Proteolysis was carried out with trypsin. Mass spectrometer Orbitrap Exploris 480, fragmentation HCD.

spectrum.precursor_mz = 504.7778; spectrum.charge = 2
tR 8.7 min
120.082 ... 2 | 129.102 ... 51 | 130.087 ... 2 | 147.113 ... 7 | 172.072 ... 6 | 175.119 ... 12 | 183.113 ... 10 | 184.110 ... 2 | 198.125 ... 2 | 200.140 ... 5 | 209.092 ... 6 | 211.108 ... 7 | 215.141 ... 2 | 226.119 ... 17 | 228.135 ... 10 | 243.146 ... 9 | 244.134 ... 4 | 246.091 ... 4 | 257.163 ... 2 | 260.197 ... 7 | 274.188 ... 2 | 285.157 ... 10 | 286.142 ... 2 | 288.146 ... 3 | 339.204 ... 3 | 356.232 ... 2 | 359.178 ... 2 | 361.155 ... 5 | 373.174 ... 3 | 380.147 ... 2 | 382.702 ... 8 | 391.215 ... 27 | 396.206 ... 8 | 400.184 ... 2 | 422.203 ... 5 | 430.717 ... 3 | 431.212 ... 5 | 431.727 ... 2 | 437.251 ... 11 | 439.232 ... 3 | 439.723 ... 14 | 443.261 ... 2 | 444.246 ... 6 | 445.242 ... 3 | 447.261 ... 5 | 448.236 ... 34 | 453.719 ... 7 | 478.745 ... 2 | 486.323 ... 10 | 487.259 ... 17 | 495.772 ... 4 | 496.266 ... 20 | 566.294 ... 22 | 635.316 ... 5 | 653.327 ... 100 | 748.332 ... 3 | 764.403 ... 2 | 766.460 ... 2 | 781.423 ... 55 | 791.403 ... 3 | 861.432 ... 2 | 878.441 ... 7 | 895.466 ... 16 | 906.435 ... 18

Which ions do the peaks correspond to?
y5 at 653.327, y6 at 781.423, y7++ at 448.236, y6++ at 391.215, y4 at 566.294, precursor-NH3++ at 496.266, y7 at 895.466, y7-NH3++ at 439.723, y1 at 175.119, y3 at 437.251, b2 at 228.135, int. NK at 243.146, y6-NH3++ at 382.702, b2-NH3 at 211.108, y7-NH3 at 878.441, y5-H2O at 635.316, a2 at 200.140, precursor-H2O++ at 495.772, b3-NH3 at 339.204, y7-H2O++ at 439.232, y2 at 274.188, int. SEY at 380.147, y2-NH3 at 257.163, b4 at 443.261, b3 at 356.232

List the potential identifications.
  LNKSEYVR 99%

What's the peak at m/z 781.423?
For m/z 781.423, the assignment is y6: the last 6 residues (KSEYVR), charge 1+.

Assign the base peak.
m/z 653.327, ion y5, the last 5 residues (SEYVR), charge 1+.

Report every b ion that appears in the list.
b2, b3 and b4.